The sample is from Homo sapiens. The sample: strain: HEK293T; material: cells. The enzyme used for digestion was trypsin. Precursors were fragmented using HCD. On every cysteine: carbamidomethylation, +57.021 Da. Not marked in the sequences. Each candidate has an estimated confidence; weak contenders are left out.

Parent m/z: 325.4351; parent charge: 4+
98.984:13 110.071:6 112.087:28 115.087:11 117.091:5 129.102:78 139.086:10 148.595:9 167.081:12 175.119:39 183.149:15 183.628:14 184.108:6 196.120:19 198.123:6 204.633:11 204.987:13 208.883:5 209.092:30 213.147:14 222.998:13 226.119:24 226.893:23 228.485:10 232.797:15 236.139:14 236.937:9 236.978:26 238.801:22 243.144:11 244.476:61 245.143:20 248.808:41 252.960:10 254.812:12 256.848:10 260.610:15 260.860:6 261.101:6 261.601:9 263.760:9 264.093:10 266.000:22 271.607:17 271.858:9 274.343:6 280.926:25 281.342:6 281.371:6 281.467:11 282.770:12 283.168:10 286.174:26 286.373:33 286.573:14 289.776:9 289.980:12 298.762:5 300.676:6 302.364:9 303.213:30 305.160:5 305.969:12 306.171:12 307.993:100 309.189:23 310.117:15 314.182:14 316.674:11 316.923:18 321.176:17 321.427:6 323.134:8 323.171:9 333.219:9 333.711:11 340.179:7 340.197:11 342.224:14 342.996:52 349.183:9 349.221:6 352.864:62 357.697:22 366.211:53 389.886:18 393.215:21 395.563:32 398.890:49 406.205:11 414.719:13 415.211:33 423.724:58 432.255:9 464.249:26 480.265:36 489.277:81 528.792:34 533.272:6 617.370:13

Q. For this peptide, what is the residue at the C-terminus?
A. The residue is arginine (R).

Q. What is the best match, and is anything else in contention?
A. NKPLDNKGEKR
Assignment confidence: 99%

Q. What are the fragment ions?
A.
112.087  Imm-R-17
175.119  y(1)
226.119  b(2)-17
236.139  y(4)-18^2
243.144  b(2)
244.476  y(6)^3
245.143  y(4)^2
300.676  y(5)-17^2
303.213  y(2)
309.189  y(5)^2
321.176  p-17^4
321.427  p-17^4 13C
323.171  b(3)-17
340.197  b(3)
352.864  y(9)^3
357.697  y(6)-17^2
366.211  y(6)^2
395.563  y(10)^3
414.719  y(7)-18^2
415.211  y(7)-17^2
423.724  y(7)^2
432.255  y(3)
480.265  y(8)^2
489.277  y(4)
528.792  y(9)^2
617.370  y(5)

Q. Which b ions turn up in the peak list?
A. b2 and b3.